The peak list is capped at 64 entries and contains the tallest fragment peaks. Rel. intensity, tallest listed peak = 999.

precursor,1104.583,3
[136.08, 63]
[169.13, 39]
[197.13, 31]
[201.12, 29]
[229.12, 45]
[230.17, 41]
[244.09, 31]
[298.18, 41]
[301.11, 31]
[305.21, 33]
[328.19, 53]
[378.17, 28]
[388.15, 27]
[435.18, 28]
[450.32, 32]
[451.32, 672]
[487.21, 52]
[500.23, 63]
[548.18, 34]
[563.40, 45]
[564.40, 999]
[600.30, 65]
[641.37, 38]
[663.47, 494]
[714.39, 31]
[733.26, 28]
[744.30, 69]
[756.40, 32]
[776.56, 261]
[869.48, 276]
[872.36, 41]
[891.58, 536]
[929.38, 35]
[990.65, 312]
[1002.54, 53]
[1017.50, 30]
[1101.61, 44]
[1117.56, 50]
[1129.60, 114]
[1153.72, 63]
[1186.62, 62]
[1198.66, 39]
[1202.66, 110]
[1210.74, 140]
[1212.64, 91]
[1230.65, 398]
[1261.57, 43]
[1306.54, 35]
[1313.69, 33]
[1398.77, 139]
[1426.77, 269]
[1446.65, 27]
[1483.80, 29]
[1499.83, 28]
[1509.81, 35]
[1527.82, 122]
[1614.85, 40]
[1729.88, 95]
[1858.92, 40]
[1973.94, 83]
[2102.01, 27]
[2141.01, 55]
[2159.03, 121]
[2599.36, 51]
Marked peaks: y1 +K(tmtpro) = 451.32; y2 +I = 564.40; y3 +V = 663.47; y4 +L = 776.56; y5 +D = 891.58; y6 +V = 990.65; y7 +Y = 1153.72; y8 +G = 1210.74; y20 = 2599.36; b2 +ID = 229.12; b6 = 600.30; b8 +IR = 869.48; b10 +PY = 1129.60; b11 +T = 1230.65; b13 +PV = 1426.77; b14 +T = 1527.82; b15 +S = 1614.85; b16 +D = 1729.88; b17 +E = 1858.92; b18 +D = 1973.94; b19 +Q = 2102.01; b20 +G = 2159.03; b11-H2O = 1212.64; b14-H2O = 1509.81; b20-H2O = 2141.01; a2 = 201.12; a10 = 1101.61; a11 = 1202.66; a13 = 1398.77; a14 = 1499.83; PV-CO internal = 169.13; PV internal = 197.13; DQ internal = 244.09; TPV internal = 298.18; DQG internal = 301.11; VDL internal = 328.19; YVD internal = 378.17; DGSQ internal = 388.15; GYVD internal = 435.18; PVTSD internal = 500.23; immonium Y = 136.08; cleaved tag = 305.21
Matches:
#1 IDGSQVIRPYTPVTSDEDQGYVDLVIK(tmtpro) - confident, 99%
PTMs: a TMTpro tag on K27
Intensity explained: 88%
Backbone bonds with an ion: 20 of 26
Protein's organism: Rattus norvegicus
Precursor neutral mass: 3310.727 Da

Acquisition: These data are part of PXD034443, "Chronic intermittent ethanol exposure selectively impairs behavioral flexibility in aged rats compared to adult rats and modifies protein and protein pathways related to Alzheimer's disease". The biological material was derived from Rattus norvegicus. Experimental condition: material: hippocampus; time: young adult (8 weeks old at start); tmt mix: ethanol gavage and water gavage rats; fraction: 17. Protease used: trypsin. Instrument used: Q Exactive HF.